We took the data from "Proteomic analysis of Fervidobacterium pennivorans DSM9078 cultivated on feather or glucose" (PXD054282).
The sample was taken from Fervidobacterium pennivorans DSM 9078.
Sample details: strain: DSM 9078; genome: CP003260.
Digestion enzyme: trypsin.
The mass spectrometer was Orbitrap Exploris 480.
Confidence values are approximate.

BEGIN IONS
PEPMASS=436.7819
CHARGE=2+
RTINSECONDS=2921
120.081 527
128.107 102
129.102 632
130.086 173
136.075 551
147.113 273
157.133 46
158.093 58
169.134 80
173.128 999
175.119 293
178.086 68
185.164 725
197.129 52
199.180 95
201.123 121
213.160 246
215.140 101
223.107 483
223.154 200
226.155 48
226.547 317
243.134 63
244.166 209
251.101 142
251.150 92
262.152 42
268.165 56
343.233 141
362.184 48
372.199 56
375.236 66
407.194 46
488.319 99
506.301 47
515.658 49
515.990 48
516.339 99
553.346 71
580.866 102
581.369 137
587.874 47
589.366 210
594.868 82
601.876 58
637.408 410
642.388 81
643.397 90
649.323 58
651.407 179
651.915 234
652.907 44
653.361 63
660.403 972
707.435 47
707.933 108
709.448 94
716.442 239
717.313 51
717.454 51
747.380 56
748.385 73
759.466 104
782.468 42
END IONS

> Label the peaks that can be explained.
y1 +R (175.119) | y2 +S (262.152) | y3 +I (375.236) | y4 +L (488.319) | y5 +T (589.366) | y6 +A (660.403) | y7 +V (759.466) | b2 +LV (213.160) | y1-NH3 (158.093) | y6-H2O (642.388) | a2 (185.164)

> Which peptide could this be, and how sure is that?
1. LVATLISR (confidence 99%)

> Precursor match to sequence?
With a calculated m/z of 436.7818, the error comes to +0.2 ppm.

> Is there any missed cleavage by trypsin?
No, none.

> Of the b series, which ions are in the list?
b2.

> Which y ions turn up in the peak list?
y1, y2, y3, y4, y5, y6 and y7.